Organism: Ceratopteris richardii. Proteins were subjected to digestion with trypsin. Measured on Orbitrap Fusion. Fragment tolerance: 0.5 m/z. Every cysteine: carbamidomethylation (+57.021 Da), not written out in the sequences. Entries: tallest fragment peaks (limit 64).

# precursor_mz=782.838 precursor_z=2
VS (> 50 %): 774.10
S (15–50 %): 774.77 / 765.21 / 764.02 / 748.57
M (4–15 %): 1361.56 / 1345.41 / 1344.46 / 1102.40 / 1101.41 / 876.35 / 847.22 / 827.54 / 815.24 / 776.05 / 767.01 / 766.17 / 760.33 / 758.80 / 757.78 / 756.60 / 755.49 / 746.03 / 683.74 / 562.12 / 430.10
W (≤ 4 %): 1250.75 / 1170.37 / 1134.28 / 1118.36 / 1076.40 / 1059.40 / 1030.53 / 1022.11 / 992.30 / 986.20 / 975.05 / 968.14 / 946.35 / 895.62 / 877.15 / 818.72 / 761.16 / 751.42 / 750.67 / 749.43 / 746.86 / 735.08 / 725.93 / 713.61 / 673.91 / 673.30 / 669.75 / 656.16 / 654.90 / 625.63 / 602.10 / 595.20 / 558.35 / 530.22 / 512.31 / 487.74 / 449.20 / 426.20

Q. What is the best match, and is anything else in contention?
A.
* QADQMDKWDQDGK (0.99)

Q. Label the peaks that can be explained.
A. 426.20 = b4-NH3, 748.57 = y6, 749.43 = y6 13C, 774.10 = prec-H2O²⁺, 774.77 = prec-NH3²⁺, 876.35 = y7, 1101.41 = b9-NH3, 1102.40 = b9-NH3 13C, 1118.36 = b9, 1344.46 = b11-NH3, 1345.41 = b11-NH3 13C, 1361.56 = b11